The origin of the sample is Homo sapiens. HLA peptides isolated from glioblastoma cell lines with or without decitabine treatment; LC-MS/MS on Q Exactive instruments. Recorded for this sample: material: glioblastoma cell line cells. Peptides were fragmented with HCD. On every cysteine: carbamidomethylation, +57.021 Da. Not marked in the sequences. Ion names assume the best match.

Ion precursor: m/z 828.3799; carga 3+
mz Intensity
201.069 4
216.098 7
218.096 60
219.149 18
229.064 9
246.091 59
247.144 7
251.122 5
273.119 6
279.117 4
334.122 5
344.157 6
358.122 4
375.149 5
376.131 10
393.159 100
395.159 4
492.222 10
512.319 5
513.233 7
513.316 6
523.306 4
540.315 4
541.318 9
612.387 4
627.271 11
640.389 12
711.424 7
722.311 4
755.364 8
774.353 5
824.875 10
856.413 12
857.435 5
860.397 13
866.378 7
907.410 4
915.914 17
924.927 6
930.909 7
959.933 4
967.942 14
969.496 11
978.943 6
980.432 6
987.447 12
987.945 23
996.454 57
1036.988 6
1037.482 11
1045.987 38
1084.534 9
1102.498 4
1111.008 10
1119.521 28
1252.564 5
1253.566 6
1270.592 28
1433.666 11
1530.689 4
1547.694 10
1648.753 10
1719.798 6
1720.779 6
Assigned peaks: 513.233 (y4) | 627.271 (y5) | 755.364 (y6) | 856.413 (y7) | 969.496 (y8) | 1084.534 (y9) | 1270.592 (y11) | 1433.666 (y12) | 1547.694 (y13) | 774.353 (y13++) | 1648.753 (y14) | 824.875 (y14++) | 1719.798 (y15) | 860.397 (y15++) | 967.942 (y17++) | 996.454 (y18++) | 1045.987 (y19++) | 1119.521 (y20++) | 246.091 (b2) | 393.159 (b3) | 492.222 (b4) | 1253.566 (y11-NH3) | 1530.689 (y13-NH3) | 915.914 (y16-NH3++) | 987.447 (y18-H2O++) | 987.945 (y18-NH3++) | 1036.988 (y19-H2O++) | 1037.482 (y19-NH3++) | 1111.008 (y20-NH3++) | 229.064 (b2-NH3) | 375.149 (b3-H2O) | 376.131 (b3-NH3) | 1252.564 (b12-H2O) | 218.096 (a2) | 216.098 (int SQ) | 219.149 (int FV-CO) | 247.144 (int FV) | 251.122 (int MF-CO) | 273.119 (int GSQ) | 279.117 (int MF) | 344.157 (int GSQA)
Peptide matches:
1) NMFVGSQATNYGEDLTKNHDEL - confident
PTMs: none
Formula: C105H159N29O39S
Calculated mass: 2482.1071 Da
Intensity explained: 84%
Bond coverage: 15 of 21
Protein's organism: Homo sapiens
Neutral mass: 2482.118 Da
Order taken from the database: N1-M2, S6-Q7, G12-E13, H19-L22